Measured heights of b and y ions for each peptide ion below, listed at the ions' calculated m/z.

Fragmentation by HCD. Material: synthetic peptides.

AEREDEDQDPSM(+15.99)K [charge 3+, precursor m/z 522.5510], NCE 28
> 147.113 4 [y1]
> 201.087 4 [b2]
> 239.620 24 [y4^2+]
> 294.148 3 [y2]
> 297.134 4 [y5^2+]
> 301.132 5 [b5^2+]
> 357.188 3 [b3]
> 361.163 3 [y6^2+]
> 365.654 4 [b6^2+]
> 381.180 10 [y3]
> 423.167 49 [b7^2+]
> 478.233 100 [y4]
> 487.197 20 [b8^2+]
> 544.710 22 [b9^2+]
> 593.260 40 [y5]
> 601.258 16 [b5]
> 683.283 3 [y11^2+]
> 721.319 4 [y6]
> 730.300 35 [b6]
> 836.345 3 [y7]
> 845.327 36 [b7]
> 973.386 3 [b8]
> 1088.413 8 [b9]

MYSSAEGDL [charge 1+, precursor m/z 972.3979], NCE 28
> 295.111 100 [b2]
> 433.193 81 [y4]
> 540.212 62 [b5]
> 669.255 57 [b6]
> 678.294 56 [y7]
> 841.303 65 [b8]

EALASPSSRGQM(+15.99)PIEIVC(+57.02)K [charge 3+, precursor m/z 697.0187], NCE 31
> 147.113 33 [y1]
> 201.087 54 [b2]
> 307.143 53 [y2]
> 314.171 26 [b3]
> 406.212 22 [y3]
> 519.296 11 [y4]
> 648.339 16 [y5]
> 656.325 7 [b7]
> 760.882 15 [y13^2+]
> 809.408 100 [y14^2+]
> 852.924 66 [y15^2+]
> 858.475 23 [y7]
> 888.443 50 [y16^2+]
> 944.985 11 [y17^2+]
> 980.503 7 [y18^2+]

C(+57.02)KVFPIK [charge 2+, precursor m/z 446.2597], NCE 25
> 147.113 100 [y1]
> 260.197 13 [y2]
> 268.138 1 [b4^2+]
> 289.133 29 [b2]
> 316.665 48 [b5^2+]
> 357.250 66 [y3]
> 366.244 9 [y6^2+]
> 373.207 1 [b6^2+]
> 388.201 33 [b3]
> 504.318 49 [y4]
> 535.270 58 [b4]
> 603.386 95 [y5]
> 632.323 16 [b5]
> 731.481 12 [y6]
> 745.407 75 [b6]

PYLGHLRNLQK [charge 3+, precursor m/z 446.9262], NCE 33
> 147.113 73 [y1]
> 261.123 46 [b2]
> 275.171 8 [y2]
> 374.207 6 [b3]
> 454.775 23 [y7^2+]
> 476.262 15 [b8^2+]
> 483.286 64 [y8^2+]
> 532.804 13 [b9^2+]
> 539.828 100 [y9^2+]
> 621.359 85 [y10^2+]
> 658.399 11 [y5]
> 771.484 15 [y6]
> 837.473 10 [b7]
> 908.542 7 [y7]
> 965.564 24 [y8]

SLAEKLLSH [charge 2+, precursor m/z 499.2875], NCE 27
> 156.077 67 [y1]
> 201.123 69 [b2]
> 243.109 33 [y2]
> 272.160 23 [b3]
> 299.190 3 [y5^2+]
> 356.193 14 [y3]
> 363.711 4 [y6^2+]
> 399.229 100 [y7^2+]
> 401.203 11 [b4]
> 455.771 27 [y8^2+]
> 469.277 19 [y4]
> 529.298 4 [b5]
> 597.372 22 [y5]
> 642.382 15 [b6]
> 726.414 23 [y6]
> 755.466 11 [b7]
> 797.452 72 [y7]
> 842.498 14 [b8]
> 910.536 1 [y8]